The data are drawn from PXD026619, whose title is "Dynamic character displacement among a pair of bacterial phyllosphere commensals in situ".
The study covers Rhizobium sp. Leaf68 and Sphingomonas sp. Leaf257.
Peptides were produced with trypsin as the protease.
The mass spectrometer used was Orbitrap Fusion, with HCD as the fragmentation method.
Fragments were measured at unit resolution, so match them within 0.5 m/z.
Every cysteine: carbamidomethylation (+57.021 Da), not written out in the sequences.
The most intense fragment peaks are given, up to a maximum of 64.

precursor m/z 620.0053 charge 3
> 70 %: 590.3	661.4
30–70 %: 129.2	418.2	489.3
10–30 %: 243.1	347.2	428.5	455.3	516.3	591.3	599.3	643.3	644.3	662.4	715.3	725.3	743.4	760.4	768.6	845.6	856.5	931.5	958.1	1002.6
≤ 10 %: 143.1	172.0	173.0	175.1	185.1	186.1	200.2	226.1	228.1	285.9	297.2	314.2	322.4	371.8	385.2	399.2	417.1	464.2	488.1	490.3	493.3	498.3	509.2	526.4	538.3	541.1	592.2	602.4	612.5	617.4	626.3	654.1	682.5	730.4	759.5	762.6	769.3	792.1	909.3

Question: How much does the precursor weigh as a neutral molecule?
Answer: A neutral mass of 1856.994 Da follows from (m/z − 1.00728) × 3.

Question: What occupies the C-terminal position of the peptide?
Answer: The residue is arginine (R).

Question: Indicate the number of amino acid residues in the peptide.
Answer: Length: 19 residues.

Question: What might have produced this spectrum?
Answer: LSDTVQVIAGNVATAAATR
Confidence: near certain

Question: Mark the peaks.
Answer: y7 (661.4), y6 (590.3), y5 (489.3), y4 (418.2), y7 isotope (662.4), b7 (743.4), b6 (644.3), y7-H2O (643.3), y6 isotope (591.3), y11 (1002.6), b5 (516.3), b7-H2O (725.3), y10 (931.5), y3 (347.2), y8 (760.4), b9-H2O(2+) (455.3), b8 (856.5), a2 (173.0), b5-H2O (498.3), y1 (175.1), b9(2+) (464.2), b17(2+) (792.1), y5 isotope (490.3), b4-H2O (399.2), b4 (417.1)

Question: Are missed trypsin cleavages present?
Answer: None.